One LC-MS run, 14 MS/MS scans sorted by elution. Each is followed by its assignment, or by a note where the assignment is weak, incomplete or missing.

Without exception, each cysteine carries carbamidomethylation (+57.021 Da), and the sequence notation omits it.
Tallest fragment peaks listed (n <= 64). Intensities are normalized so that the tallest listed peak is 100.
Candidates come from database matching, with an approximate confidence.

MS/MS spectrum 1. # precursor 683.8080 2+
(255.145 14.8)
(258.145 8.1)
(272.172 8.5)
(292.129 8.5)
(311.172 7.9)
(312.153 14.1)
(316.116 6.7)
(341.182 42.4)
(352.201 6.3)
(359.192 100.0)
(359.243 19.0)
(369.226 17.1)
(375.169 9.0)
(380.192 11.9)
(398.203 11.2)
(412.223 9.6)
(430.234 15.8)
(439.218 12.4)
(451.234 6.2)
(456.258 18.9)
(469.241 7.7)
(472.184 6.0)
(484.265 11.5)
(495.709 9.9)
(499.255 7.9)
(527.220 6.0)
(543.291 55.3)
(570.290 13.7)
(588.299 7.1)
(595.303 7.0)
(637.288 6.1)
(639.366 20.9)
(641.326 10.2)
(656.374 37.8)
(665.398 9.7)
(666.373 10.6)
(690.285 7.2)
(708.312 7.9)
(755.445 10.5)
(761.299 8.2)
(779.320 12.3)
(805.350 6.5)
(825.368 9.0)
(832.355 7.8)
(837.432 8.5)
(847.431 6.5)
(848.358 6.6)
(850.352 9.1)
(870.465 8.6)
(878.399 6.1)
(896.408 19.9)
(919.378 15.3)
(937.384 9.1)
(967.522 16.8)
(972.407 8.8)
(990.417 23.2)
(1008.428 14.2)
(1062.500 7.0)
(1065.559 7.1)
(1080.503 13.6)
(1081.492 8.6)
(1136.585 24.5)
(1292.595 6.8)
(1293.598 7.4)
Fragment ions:
m/z 359.192: y4
m/z 430.234: y5 +A
m/z 588.299: y7 +AS
m/z 292.129: b3 +GFS
m/z 779.320: b8
m/z 850.352: b9 +A
m/z 937.384: b10 +S
m/z 1008.428: b11 +A
m/z 341.182: y4-H2O
m/z 412.223: y5-H2O
m/z 499.255: y6-H2O
m/z 570.290: y7-H2O
m/z 641.326: y8-H2O
m/z 375.169: b4-H2O
m/z 832.355: b9-H2O
m/z 919.378: b10-H2O
m/z 990.417: b11-H2O
m/z 311.172: internal APAA
m/z 316.116: internal DEA
Likeliest peptide: GFSTDEAAASAPAAT (confidence 90%)
Modified residues: none
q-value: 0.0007
Protein: Uncharacterized protein (MXAN_2454, Q1D9J9)
Organism: Myxococcus xanthus

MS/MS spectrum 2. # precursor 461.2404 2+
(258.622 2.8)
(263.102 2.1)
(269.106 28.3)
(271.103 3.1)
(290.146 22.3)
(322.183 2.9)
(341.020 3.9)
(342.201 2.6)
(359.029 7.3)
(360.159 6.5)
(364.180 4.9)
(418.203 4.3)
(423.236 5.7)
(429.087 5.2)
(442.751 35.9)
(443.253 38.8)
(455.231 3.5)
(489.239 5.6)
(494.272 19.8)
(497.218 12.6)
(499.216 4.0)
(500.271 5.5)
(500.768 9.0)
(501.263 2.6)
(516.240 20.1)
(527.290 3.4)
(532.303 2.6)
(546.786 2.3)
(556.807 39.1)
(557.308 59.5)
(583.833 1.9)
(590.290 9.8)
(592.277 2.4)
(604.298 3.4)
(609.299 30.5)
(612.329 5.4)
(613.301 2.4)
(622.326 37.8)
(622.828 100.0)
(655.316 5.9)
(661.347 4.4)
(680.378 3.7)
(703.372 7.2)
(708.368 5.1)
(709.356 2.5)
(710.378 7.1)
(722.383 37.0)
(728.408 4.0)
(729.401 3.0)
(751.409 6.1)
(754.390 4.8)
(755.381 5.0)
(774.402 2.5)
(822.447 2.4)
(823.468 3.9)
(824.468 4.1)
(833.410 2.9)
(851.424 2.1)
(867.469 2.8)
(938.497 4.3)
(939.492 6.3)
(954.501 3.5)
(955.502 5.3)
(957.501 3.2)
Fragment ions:
m/z 418.203: y4
m/z 489.239: y5 +A
m/z 590.290: y6 +T
m/z 703.372: y7 +L
m/z 774.402: y8 +A
m/z 557.308: b6-H2O
Likeliest peptide: FALTAAN(deam)GR (confidence 45%)

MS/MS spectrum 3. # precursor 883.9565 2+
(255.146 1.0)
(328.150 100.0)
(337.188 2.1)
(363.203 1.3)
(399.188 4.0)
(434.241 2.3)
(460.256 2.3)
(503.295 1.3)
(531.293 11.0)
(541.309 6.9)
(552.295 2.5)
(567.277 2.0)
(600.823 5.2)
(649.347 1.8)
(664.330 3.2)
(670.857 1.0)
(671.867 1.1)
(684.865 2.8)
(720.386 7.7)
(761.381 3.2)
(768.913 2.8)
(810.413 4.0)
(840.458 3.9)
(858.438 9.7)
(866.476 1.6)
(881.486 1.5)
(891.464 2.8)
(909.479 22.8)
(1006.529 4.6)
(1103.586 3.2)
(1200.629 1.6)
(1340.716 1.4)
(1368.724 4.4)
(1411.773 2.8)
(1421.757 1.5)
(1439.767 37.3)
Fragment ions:
m/z 328.150: y3 +PPD
m/z 399.188: y4 +A
m/z 567.277: y6 +PA
m/z 664.330: y7 +P
m/z 761.381: y8 +P
m/z 858.438: y9 +P
m/z 810.413: b8
m/z 909.479: b9 +V
m/z 1006.529: b10 +P
m/z 1103.586: b11 +P
m/z 552.295: b11^2
m/z 1200.629: b12 +P
m/z 600.823: b12^2
m/z 649.347: b13^2 +P
m/z 1368.724: b14 +A
m/z 684.865: b14^2
m/z 1439.767: b15 +A
m/z 720.386: b15^2
m/z 768.913: b16^2 +P
m/z 891.464: b9-H2O
m/z 1421.757: b15-H2O
m/z 881.486: a9
m/z 1411.773: a15
m/z 337.188: internal PPAA
m/z 363.203: internal PPPA
m/z 434.241: internal PPPAA
m/z 460.256: internal PPPPA
m/z 531.293: internal PPPPAA
Likeliest peptide: KHASLTGDVPPPPAAPPD (confidence 99%)
Modified residues: none
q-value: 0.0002
Protein: Uncharacterized protein (MXAN_2454, Q1D9J9)
Organism: Myxococcus xanthus

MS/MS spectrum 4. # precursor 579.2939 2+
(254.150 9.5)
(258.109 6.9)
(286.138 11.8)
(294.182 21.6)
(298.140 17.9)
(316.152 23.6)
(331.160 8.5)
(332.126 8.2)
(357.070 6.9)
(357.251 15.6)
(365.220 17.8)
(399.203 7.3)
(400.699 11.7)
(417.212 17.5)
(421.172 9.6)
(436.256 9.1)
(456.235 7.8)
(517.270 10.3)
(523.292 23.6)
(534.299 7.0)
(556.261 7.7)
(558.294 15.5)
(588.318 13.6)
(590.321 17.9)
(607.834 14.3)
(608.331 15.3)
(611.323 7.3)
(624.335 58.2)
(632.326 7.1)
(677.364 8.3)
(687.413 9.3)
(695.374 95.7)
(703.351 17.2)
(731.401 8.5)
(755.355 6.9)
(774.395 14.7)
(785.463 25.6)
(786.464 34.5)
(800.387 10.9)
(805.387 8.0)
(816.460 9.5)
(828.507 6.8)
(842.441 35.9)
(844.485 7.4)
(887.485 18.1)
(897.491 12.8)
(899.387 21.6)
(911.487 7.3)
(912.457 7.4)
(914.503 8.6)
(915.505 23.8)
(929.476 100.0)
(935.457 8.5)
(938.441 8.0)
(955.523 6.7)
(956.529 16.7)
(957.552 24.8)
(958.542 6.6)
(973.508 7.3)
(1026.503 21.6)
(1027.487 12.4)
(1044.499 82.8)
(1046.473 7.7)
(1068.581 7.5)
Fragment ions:
m/z 294.182: y2 +FK
m/z 365.220: y3 +A
m/z 436.256: y4 +A
m/z 523.292: y5 +S
m/z 624.335: y6 +T
m/z 695.374: y7 +A
m/z 842.441: y8 +F
m/z 929.476: y9 +S
m/z 1044.499: y10 +D
m/z 316.152: b3 +IDS
m/z 677.364: y7-H2O
m/z 912.457: y9-NH3
m/z 456.235: y9-H2O^2
m/z 298.140: b3-H2O
m/z 331.160: internal ATSA
m/z 421.172: internal DSFA
Likeliest peptide: IDSFATSAAFK (confidence 99%)
Modified residues: none
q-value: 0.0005
Protein: Aconitate hydratase (acnA, Q1DCK3)
Organism: Myxococcus xanthus

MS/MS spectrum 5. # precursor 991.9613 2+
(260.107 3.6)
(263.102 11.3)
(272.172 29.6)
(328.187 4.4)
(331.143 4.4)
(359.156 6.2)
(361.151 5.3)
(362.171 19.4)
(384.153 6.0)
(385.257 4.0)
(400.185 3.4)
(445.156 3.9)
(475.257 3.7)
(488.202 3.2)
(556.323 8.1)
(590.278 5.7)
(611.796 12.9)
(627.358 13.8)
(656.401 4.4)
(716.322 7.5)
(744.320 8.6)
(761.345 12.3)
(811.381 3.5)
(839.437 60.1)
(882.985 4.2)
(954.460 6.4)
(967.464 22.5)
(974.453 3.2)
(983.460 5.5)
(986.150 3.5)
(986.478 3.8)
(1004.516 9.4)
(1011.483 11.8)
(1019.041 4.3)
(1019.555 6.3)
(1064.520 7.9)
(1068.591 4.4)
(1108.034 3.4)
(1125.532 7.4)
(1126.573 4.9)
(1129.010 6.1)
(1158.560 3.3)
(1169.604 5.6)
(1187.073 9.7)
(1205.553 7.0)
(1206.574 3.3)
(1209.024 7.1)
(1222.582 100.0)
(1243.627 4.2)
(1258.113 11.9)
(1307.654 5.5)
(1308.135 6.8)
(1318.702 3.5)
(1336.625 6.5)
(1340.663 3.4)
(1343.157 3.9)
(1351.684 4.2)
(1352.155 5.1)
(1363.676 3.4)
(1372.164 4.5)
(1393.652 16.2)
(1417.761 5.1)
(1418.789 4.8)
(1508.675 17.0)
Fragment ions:
m/z 272.172: y2 +PR
m/z 385.257: y3 +L
m/z 556.323: y5 +GN
m/z 627.358: y6 +A
m/z 839.437: y8 +PD
m/z 954.460: y9 +D
m/z 1011.483: y10 +G
m/z 1125.532: y11 +N
m/z 1222.582: y12 +P
m/z 611.796: y12^2
m/z 1336.625: y13 +N
m/z 1393.652: y14 +G
m/z 1508.675: y15 +D
m/z 811.381: y16^2 +L
m/z 263.102: b2 +FD
m/z 362.171: b3 +V
m/z 475.257: b4 +L
m/z 590.278: b5 +D
m/z 761.345: b7 +GN
m/z 1205.553: y12-NH3
m/z 744.320: b7-NH3
m/z 983.460: parent-NH3^2
m/z 328.187: internal DVL
m/z 384.153: internal DGNP
m/z 400.185: internal LDGN
Likeliest peptide: FDVLDGNPNGDPDAGNLPR (confidence 99%)
Modified residues: none
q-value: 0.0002
Protein: CRISPR-associated protein, Csd3 family (csd3, Q1CWU3)
Organism: Myxococcus xanthus

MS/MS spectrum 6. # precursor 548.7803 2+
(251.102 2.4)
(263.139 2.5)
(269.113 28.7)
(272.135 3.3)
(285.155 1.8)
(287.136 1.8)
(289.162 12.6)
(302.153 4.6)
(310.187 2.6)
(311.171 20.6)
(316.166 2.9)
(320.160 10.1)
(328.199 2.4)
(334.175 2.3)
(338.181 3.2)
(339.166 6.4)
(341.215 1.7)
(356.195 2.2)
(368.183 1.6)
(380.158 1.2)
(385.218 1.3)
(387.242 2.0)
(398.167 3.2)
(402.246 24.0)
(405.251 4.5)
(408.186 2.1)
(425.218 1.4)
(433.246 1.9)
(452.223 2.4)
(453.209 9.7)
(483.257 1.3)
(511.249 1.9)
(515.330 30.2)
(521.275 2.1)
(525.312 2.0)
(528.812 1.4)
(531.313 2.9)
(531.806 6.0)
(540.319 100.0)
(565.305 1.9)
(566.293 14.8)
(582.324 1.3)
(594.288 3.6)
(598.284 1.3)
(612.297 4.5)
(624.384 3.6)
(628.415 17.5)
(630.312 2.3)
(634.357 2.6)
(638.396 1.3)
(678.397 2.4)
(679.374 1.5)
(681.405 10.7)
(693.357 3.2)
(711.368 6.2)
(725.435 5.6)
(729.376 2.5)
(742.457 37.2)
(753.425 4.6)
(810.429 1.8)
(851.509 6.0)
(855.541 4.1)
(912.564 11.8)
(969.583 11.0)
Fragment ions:
m/z 269.113: y2 +SY
m/z 368.183: y3 +V
m/z 630.312: b6
m/z 729.376: b7 +V
m/z 251.102: y2-H2O
m/z 398.167: b4-H2O
m/z 511.249: b5-H2O
m/z 612.297: b6-H2O
m/z 711.368: b7-H2O
m/z 810.429: b8-H2O
Likeliest peptide: EGTQLTVVSY (confidence 80%)

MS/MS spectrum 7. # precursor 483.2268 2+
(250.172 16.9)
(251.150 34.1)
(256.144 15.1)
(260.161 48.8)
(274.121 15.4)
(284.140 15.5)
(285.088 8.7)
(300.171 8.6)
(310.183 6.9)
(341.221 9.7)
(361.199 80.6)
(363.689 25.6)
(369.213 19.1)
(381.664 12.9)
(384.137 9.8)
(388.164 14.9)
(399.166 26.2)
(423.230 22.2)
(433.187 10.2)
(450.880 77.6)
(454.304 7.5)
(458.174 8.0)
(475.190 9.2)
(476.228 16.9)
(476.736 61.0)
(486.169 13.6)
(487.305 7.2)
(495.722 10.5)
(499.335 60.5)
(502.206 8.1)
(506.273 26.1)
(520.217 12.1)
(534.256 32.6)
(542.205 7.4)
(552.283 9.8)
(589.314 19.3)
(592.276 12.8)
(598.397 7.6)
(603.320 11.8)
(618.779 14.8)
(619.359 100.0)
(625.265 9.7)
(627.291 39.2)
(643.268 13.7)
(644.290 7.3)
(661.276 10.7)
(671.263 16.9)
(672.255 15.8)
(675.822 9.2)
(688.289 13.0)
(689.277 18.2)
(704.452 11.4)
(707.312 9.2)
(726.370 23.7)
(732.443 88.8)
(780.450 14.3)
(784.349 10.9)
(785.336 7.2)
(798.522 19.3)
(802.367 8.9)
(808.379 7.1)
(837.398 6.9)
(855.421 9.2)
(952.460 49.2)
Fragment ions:
m/z 260.161: y2 +LQ
m/z 433.187: b4
m/z 520.217: b5 +S
m/z 502.206: b5-H2O
m/z 688.289: b6-H2O
m/z 689.277: b6-NH3
m/z 802.367: b7-NH3
Likeliest peptide: FGNNSWLQ (confidence 60%)

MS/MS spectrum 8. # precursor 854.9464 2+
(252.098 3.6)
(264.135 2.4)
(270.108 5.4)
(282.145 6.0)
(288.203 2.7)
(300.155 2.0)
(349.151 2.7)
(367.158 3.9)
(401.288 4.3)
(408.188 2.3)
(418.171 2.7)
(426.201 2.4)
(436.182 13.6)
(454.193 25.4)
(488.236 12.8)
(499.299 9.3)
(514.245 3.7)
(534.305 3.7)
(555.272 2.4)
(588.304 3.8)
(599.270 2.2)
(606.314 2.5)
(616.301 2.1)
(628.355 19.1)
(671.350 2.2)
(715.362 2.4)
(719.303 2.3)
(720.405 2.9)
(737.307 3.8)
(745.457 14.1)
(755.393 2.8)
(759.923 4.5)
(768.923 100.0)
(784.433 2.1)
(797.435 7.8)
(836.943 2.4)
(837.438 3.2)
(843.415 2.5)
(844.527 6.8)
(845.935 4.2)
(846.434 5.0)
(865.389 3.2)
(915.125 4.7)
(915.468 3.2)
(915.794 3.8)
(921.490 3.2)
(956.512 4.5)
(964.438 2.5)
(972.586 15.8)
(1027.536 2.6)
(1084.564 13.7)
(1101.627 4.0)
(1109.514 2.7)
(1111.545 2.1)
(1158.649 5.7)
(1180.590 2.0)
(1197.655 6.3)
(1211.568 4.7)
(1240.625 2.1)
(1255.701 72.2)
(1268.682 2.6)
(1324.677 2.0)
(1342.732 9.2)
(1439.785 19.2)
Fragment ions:
m/z 288.203: y2 +LR
m/z 401.288: y3 +L
m/z 745.457: y7
m/z 844.527: y8 +V
m/z 972.586: y10 +GA
m/z 1101.627: y11 +E
m/z 1158.649: y12 +G
m/z 1255.701: y13 +P
m/z 628.355: y13^2
m/z 1342.732: y14 +S
m/z 1439.785: y15 +P
m/z 768.923: y16^2 +P
m/z 797.435: y17^2 +G
m/z 270.108: b3 +N(deam)GP
m/z 367.158: b4 +P
m/z 454.193: b5 +S
m/z 737.307: b8 +PGE
m/z 964.438: b11 +GAV
m/z 759.923: y16-H2O^2
m/z 252.098: b3-H2O
m/z 349.151: b4-H2O
m/z 436.182: b5-H2O
m/z 719.303: b8-H2O
m/z 426.201: a5
m/z 845.935: parent-H2O^2
m/z 846.434: parent-NH3^2
m/z 264.135: internal PPS-H2O
m/z 282.145: internal PPS
Likeliest peptide: N(deam)GPPSPGEGAVGSTVLLR (confidence 99%)
Modified residues: deamidation on N1
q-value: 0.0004
Protein: Serine/threonine protein kinase (MXAN_0871, Q1DDZ1)
Organism: Myxococcus xanthus

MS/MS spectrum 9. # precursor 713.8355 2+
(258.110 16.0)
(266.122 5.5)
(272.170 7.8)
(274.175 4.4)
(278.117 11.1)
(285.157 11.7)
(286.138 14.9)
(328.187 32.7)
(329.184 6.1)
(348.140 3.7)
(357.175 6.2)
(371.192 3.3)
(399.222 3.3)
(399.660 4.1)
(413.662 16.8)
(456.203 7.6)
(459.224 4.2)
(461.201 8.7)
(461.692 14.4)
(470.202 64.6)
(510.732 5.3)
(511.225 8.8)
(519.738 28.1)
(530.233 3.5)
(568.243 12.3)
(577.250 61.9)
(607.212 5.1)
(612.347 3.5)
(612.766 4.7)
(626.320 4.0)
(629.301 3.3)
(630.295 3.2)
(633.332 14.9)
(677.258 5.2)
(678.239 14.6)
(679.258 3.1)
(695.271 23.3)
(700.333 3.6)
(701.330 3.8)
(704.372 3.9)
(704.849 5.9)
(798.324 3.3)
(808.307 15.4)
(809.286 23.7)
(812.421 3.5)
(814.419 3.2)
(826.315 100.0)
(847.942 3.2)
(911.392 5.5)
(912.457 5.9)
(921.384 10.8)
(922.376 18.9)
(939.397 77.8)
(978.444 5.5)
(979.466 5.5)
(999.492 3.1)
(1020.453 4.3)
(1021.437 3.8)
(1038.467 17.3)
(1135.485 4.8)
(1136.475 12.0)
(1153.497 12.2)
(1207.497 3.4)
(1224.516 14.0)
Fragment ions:
m/z 274.175: y3 +AAL
m/z 266.122: b2 +QH
m/z 695.271: b6
m/z 348.140: b6^2
m/z 826.315: b7 +M
m/z 413.662: b7^2
m/z 939.397: b8 +L
m/z 470.202: b8^2
m/z 1038.467: b9 +V
m/z 519.738: b9^2
m/z 1153.497: b10 +D
m/z 577.250: b10^2
m/z 1224.516: b11 +A
m/z 612.766: b11^2
m/z 371.192: y4-H2O
m/z 607.212: b5-NH3
m/z 677.258: b6-H2O
m/z 678.239: b6-NH3
m/z 808.307: b7-H2O
m/z 809.286: b7-NH3
m/z 921.384: b8-H2O
m/z 922.376: b8-NH3
m/z 461.201: b8-H2O^2
m/z 461.692: b8-NH3^2
m/z 1020.453: b9-H2O
m/z 1021.437: b9-NH3
m/z 510.732: b9-H2O^2
m/z 511.225: b9-NH3^2
m/z 1135.485: b10-H2O
m/z 1136.475: b10-NH3
m/z 568.243: b10-H2O^2
m/z 1207.497: b11-NH3
m/z 798.324: a7
m/z 258.110: internal DAA
m/z 286.138: internal VDA
m/z 328.187: internal LVD
m/z 357.175: internal VDAA
m/z 399.222: internal LVDA
m/z 459.224: internal MLVD
Likeliest peptide: QHNEDAMLVDAAL (confidence 99%)
Modified residues: none
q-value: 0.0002
Protein: Protein phosphatase/cyclic nucleotide-binding domain protein (MXAN_4398, Q1D452)
Organism: Myxococcus xanthus

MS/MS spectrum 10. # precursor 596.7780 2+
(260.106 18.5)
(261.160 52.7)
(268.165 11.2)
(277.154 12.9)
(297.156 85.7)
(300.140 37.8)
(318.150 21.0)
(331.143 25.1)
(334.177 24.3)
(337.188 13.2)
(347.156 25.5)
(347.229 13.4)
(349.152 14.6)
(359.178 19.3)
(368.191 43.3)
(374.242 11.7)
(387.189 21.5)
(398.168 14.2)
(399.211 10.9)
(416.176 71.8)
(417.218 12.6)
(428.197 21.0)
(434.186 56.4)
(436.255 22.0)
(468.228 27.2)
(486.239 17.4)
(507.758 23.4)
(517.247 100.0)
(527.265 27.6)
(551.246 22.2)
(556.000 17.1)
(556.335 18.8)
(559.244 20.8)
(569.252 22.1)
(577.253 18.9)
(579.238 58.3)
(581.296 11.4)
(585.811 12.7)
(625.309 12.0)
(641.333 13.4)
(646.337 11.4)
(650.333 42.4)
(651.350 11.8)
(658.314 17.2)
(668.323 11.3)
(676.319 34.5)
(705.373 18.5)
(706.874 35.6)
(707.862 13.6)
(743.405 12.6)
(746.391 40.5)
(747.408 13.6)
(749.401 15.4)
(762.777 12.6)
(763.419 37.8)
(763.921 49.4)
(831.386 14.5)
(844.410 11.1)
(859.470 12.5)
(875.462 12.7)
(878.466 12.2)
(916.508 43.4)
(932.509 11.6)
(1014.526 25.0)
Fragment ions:
m/z 349.152: y3 +QAM
m/z 517.247: y5 +PA
m/z 318.150: b3 +MSV
m/z 417.218: b4 +V
m/z 577.253: b5 +C
m/z 676.319: b6 +V
m/z 844.410: b8 +PA
m/z 331.143: y3-H2O
m/z 300.140: b3-H2O
m/z 399.211: b4-H2O
m/z 559.244: b5-H2O
m/z 658.314: b6-H2O
Likeliest peptide: MSVVCVPAQAM (confidence 99%)
Modified residues: only the fixed ones
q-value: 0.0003
Protein: Universal stress family protein (MXAN_7164, Q1CWE6)
Organism: Myxococcus xanthus

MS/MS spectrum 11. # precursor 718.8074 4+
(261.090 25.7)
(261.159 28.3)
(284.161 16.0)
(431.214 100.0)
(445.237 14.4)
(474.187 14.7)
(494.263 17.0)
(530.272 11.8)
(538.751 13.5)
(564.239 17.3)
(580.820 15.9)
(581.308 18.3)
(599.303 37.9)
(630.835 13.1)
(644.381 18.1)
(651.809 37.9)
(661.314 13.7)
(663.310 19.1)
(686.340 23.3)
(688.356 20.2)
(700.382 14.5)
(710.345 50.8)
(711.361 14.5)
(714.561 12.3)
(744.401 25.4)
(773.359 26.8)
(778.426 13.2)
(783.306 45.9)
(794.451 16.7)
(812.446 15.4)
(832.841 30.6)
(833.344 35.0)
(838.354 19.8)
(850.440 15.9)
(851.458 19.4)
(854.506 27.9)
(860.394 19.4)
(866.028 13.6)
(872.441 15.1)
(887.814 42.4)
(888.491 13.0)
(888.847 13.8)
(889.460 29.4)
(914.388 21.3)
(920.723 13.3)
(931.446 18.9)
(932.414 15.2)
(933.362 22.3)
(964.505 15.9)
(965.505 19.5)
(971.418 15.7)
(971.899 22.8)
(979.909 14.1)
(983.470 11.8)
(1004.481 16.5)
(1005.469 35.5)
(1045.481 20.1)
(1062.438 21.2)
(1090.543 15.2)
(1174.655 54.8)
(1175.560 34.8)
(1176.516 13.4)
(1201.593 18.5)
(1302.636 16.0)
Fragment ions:
m/z 494.263: y4
m/z 710.345: y6 +TD
m/z 983.470: y8 +CL
m/z 783.306: y13^2
m/z 832.841: y14^2 +V
m/z 914.388: y15^2 +Y
m/z 971.418: y16^2 +N
m/z 866.028: y24^3
m/z 860.394: b9
m/z 931.446: b10 +A
m/z 1045.481: b11 +N
m/z 838.354: b16^2
m/z 714.561: parent-NH3^4
m/z 833.344: y14^2+i
Likeliest peptide: LYGHSSASGANYVSNEVDCLTDFEAK with a potassium ion in place of a proton (+37.956 Da) (unlocalised) (confidence 40%)

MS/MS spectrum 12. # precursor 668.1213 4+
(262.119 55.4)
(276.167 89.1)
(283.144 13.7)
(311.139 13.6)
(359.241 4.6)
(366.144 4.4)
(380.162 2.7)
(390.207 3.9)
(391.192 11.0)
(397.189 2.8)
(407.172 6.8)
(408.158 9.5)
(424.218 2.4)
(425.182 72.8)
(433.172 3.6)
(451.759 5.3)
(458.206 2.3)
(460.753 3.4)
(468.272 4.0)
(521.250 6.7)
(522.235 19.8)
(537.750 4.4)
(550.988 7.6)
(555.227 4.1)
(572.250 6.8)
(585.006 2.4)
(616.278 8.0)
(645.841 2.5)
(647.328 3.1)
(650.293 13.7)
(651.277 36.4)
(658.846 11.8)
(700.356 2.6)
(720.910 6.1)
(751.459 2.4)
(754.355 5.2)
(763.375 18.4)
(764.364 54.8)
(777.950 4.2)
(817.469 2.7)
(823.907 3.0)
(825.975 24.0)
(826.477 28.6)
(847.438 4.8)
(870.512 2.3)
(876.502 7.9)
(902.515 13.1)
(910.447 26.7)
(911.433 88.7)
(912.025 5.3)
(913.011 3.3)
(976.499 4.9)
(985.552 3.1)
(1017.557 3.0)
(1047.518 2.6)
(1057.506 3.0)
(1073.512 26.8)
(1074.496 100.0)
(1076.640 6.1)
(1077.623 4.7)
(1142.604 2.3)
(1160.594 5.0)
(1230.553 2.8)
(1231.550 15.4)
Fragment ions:
m/z 468.272: y4
m/z 751.459: y7 +GIL
m/z 1076.640: y10 +PEV
m/z 720.910: y13^2 +INH
m/z 825.975: y15^2 +PI
m/z 550.988: y15^3
m/z 876.502: y16^2 +T
m/z 912.025: y17^2 +A
m/z 985.552: y18^2 +F
m/z 700.356: b8
m/z 847.438: b9 +F
m/z 817.469: y15-NH3^2
m/z 826.477: y15^2+i
Likeliest peptide: SLGQSGGLFATPIINHPEVGILGVHR (confidence 90%)
Modified residues: none
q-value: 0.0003
Protein: Dihydrolipoamide acetyltransferase component of pyruvate dehydrogenase complex (MXAN_4217, Q1D4N1)
Organism: Myxococcus xanthus

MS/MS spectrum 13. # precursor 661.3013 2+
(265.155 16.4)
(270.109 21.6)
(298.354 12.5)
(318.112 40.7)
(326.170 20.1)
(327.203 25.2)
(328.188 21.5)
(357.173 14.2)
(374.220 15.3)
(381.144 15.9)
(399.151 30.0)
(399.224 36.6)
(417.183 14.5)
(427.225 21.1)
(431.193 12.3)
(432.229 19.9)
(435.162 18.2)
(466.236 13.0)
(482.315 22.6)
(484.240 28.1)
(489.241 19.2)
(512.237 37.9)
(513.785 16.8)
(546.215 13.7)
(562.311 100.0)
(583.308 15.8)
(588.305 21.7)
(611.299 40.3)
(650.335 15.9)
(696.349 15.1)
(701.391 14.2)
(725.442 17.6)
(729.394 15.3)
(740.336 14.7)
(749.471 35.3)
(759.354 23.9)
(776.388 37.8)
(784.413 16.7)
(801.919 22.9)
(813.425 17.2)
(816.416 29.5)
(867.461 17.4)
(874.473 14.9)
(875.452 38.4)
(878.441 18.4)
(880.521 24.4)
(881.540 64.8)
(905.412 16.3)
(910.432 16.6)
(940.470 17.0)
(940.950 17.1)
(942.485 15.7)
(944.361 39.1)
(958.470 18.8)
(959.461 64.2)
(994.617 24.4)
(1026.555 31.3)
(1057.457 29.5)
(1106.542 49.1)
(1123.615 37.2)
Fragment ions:
m/z 265.155: y2 +VF
m/z 776.388: y7
m/z 905.412: y8 +E
m/z 318.112: b3 +GME
m/z 417.183: b4 +V
m/z 546.215: b5 +E
m/z 944.361: b9
m/z 1057.457: b10 +L
Likeliest peptide: GMEVEPGDELVF (confidence 70%)

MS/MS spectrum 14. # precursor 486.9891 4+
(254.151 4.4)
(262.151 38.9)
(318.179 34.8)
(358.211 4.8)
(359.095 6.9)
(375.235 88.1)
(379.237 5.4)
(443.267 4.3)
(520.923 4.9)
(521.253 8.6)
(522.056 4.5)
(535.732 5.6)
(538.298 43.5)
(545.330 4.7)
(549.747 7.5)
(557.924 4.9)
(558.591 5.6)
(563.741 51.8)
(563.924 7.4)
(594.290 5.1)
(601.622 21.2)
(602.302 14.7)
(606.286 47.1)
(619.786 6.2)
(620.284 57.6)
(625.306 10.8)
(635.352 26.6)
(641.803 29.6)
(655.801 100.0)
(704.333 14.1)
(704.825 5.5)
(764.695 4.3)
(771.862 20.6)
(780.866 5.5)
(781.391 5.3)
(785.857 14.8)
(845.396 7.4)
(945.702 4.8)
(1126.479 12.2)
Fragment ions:
m/z 262.151: y2 +SR
m/z 375.235: y3 +L
m/z 538.298: y4 +Y
m/z 635.352: y5 +P
m/z 318.179: y5^2
m/z 780.866: y13^2
m/z 845.396: y14^2 +E
m/z 1126.479: b10
m/z 358.211: y3-NH3
m/z 771.862: y13-H2O^2
Likeliest peptide: AALELFEQEGLAPYLSR + a calcium ion in place of two protons (+37.947 Da) (site open) (confidence 40%)

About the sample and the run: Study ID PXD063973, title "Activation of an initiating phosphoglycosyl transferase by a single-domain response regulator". Source species: Myxococcus xanthus DK 1622. Experimental condition: strain: DK1622 background; material: cells. enzyme=trypsin. Data were collected with HCD fragmentation on Orbitrap Exploris 480.